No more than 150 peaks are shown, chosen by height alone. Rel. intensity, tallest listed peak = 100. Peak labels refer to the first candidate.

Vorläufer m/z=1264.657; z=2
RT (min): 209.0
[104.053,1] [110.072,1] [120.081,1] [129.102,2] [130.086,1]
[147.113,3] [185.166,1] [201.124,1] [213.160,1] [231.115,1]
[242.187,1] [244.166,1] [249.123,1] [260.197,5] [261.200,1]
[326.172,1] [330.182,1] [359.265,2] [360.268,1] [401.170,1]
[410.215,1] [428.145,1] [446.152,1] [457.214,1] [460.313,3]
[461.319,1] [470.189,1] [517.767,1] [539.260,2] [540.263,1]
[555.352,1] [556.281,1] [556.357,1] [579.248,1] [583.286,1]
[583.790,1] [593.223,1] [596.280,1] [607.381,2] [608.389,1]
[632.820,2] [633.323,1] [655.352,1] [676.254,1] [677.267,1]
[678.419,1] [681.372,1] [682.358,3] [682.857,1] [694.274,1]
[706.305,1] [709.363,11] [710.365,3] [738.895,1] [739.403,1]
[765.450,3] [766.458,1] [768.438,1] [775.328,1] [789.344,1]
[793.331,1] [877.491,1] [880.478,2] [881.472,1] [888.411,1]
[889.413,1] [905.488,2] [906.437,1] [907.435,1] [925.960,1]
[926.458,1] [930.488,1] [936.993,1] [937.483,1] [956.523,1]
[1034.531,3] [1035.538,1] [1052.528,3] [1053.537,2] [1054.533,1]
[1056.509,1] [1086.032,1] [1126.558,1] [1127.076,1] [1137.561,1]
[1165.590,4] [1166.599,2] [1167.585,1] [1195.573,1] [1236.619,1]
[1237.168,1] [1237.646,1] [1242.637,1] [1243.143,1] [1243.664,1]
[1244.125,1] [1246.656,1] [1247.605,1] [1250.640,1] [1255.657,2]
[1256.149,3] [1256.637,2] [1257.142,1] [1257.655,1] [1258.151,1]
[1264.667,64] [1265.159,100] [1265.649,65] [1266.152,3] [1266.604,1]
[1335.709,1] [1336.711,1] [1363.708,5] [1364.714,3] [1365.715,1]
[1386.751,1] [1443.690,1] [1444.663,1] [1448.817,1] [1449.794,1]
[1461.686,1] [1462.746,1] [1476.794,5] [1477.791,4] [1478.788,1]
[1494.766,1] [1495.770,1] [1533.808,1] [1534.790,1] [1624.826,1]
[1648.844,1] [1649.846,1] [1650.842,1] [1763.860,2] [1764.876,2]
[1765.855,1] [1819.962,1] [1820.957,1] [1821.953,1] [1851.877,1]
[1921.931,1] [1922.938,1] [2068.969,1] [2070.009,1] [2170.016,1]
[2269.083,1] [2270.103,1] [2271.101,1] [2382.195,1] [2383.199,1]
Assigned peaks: y1 = 147.113, y2 = 260.197, y3 = 359.265, y4 = 460.313, y5 = 607.381, y6 = 678.419, y7 = 765.450, y8 = 880.478, y10 = 1052.528, y14 = 1494.766, y17 = 1819.962, b4 = 410.215, b5 = 539.260, b6 = 596.280, b7 = 709.363, b9 = 905.488, b10 = 1034.531, b12(2+) = 632.820, b13 = 1363.708, b13(2+) = 682.358, b14 = 1476.794, b14(2+) = 738.895, b15 = 1533.808, b16 = 1648.844, b17 = 1763.860, b18(2+) = 925.960, b19 = 1921.931, b20 = 2068.969, b21 = 2170.016, b22 = 2269.083, b23 = 2382.195, y1-18 = 129.102, y1-17 = 130.086, y2-18 = 242.187, y12-18 = 1246.656, b6-17 = 579.248, b12-17 = 1247.605, b22-17(2+) = 1126.558, a7 = 681.372, a9 = 877.491, a13 = 1335.709, precursor-18(2+) = 1255.657, internal VI-28 = 185.166, internal TV = 201.124, internal VI = 213.160, internal MV = 231.115, internal FT = 249.123, internal PVE = 326.172, internal MVV = 330.182, internal IGDD = 401.170, internal PVEM = 457.214, internal PVEMV = 556.281, internal PVEMVV = 655.352, imm. M = 104.053, imm. F = 120.081, y2 iso1 = 261.200, y3 iso1 = 360.268, y4 iso1 = 461.319, b5 iso1 = 540.263, y5 iso1 = 608.389, b12(2+) iso1 = 633.323, b13(2+) iso1 = 682.857, b7 iso1 = 710.365, b14(2+) iso1 = 739.403, y7 iso1 = 766.458, b18(2+) iso1 = 926.458, b10 iso1 = 1035.538, y10 iso1 = 1053.537, y10 iso2 = 1054.533, precursor-18(2+) iso1 = 1256.149, a13 iso1 = 1336.711, b13 iso1 = 1364.714, b13 iso2 = 1365.715, b14 iso1 = 1477.791, b14 iso2 = 1478.788, y14 iso1 = 1495.770, b16 iso1 = 1649.846, b16 iso2 = 1650.842, b17 iso1 = 1764.876, y17 iso1 = 1820.957, y17 iso2 = 1821.953, b19 iso1 = 1922.938, b22 iso1 = 2270.103, b22 iso2 = 2271.101, b23 iso1 = 2383.199
Candidate: [-17.0265]-QARAEGIPVEMVVIGDDSAFTVLK
Conf.: secure, 99%
PTMs: cyclisation to pyroglutamate on the N-terminus
Elemental formula: C112H182N28O36S
Theoretical neutral mass: 2527.2992 Da
Share of listed intensity explained: 30%
Protein: Triokinase/FMN cyclase (TKFC, Q3LXA3)
Measured neutral mass: 2527.299 Da
Order taken from the database: Q1-A4, P8-V9, M11-V12

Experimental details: Species sampled: Homo sapiens. Experimental condition: method: Q Exactive, LC-MS/MS. Tandem mass spectra were obtained by HCD.